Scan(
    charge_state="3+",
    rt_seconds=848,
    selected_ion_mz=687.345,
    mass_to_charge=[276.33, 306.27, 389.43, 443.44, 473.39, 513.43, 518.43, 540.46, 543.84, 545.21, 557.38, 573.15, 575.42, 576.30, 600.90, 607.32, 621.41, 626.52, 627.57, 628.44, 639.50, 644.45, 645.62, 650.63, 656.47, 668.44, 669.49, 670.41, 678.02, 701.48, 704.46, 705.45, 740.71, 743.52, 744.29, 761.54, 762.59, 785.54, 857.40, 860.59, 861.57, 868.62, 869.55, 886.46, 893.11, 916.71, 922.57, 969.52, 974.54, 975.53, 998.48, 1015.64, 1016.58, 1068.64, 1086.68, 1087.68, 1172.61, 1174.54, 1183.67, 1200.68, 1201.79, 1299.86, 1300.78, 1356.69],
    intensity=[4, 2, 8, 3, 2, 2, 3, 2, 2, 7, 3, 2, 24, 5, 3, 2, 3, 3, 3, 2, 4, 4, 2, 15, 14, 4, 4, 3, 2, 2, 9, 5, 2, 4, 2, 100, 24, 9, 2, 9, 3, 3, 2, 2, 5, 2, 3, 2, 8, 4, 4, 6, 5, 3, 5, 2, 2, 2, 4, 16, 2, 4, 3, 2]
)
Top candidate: VTLENVETEANVGEGEITR (almost certain)
PTMs: none
Molecular formula: C85H142N24O35
Intensity explained: 78%
Residues whose order the peaks leave open: V1-E4, N5-V6, T18-R19
Fragment assignments: 761.54 y7 | 762.59 y7 iso1 | 575.42 y5 | 1200.68 b11 | 650.63 b12(2+) | 656.47 b6 | 785.54 b7 | 704.46 y6 | 860.59 y8 | 389.43 y3 | 974.54 y9 | 1015.64 b9 | 1086.68 b10 | 705.45 y6 iso1 | 893.11 b17(2+) | 576.30 y5 iso1 | 975.53 y9 iso1 | 1183.67 b11-17 | 276.33 y2 | 1299.86 b12 | 639.50 b6-17 | 443.44 b4 | 1068.64 b10-18 | 600.90 b11(2+) | 861.57 y8 iso1 | 518.43 y4 | 1300.78 b12 iso1 | 868.62 b8-18 | 886.46 b8 | 540.46 b5-17 | 1087.68 b10 iso1 | 1201.79 b11 iso1

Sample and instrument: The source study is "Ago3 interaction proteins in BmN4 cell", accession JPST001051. Material from Bombyx mori was analysed. Recorded for this sample: strain: BmN4; material: cell lysate; extract: anti-Ago3 immunoprecipitate. Protein digestion was performed with trypsin. Instrument: LTQ Orbitrap Velos (fragmentation by CID). Fragments were measured at unit resolution, so match them within 0.5 m/z.